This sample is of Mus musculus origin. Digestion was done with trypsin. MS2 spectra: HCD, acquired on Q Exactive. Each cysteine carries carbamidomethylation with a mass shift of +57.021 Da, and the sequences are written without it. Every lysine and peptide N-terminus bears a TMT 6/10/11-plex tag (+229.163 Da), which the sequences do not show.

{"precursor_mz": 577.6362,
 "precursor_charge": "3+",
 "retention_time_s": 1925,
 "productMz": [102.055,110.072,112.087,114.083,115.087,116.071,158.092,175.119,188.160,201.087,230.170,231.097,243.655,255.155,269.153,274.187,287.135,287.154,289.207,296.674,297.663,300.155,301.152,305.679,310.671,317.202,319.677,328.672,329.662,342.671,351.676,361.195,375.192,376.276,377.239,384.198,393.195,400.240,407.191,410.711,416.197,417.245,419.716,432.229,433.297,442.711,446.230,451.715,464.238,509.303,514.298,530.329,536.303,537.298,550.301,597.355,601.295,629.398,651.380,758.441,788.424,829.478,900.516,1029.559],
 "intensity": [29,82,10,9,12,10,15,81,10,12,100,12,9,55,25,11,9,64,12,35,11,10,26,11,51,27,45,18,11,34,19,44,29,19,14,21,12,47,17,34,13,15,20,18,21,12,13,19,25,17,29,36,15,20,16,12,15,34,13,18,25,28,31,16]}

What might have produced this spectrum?
SM(ox)HTEAAEVLLER
Confidence in the match: 0.99

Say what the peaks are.
mz,ion
175.119,y(1)
417.245,y(3)
530.329,y(4)
629.398,y(5)
758.441,y(6)
829.478,y(7)
900.516,y(8)
1029.559,y(9)
317.202,b(1)
464.238,b(2)
601.295,b(3)
301.152,b(3)²⁺
351.676,b(4)²⁺
416.197,b(5)²⁺
451.715,b(6)²⁺
158.092,y(1)-NH3
287.135,y(2)-NH3
400.240,b(2)-CH4SO
446.230,b(2)-H2O
537.298,b(3)-CH4SO
342.671,b(4)-H2O²⁺
407.191,b(5)-H2O²⁺
442.711,b(6)-H2O²⁺
289.207,a(1)
300.155,internal-AEV
102.055,immonium E
110.072,immonium H
112.087,immonium R-NH3
230.170,tag ion

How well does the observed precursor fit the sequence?
The error is -0.2 ppm, given a calculated m/z of 577.6363.

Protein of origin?
3-hydroxyisobutyryl-CoA hydrolase, mitochondrial (Hibch, Q8QZS1), residues 29 to 41.